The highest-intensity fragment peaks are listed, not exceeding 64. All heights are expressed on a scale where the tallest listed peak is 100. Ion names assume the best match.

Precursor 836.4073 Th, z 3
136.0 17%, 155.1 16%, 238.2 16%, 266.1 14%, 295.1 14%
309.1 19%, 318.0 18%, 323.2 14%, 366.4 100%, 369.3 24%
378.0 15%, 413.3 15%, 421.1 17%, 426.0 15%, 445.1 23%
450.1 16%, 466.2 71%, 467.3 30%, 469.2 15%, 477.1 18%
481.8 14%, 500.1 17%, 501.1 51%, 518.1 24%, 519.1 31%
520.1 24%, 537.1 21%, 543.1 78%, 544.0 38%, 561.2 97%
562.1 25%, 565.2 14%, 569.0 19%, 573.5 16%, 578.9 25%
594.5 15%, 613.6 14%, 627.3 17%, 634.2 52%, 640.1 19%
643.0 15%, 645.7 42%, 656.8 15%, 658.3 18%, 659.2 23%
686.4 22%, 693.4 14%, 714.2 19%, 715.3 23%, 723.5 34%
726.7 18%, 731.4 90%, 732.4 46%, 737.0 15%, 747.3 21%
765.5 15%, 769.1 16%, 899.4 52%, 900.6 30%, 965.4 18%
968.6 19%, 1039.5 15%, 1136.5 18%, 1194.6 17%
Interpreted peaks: none made
ID: none found
Observed mass: 2506.200 Da

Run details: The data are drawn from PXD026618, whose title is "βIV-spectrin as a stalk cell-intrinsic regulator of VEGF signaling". Species: Mus musculus. Sample conditions: material: endothelial cells; extract: phosphopeptide enrichment, Fe-NTA. Data were collected on Orbitrap Fusion Lumos. Fragment m/z values are accurate only to about 0.5.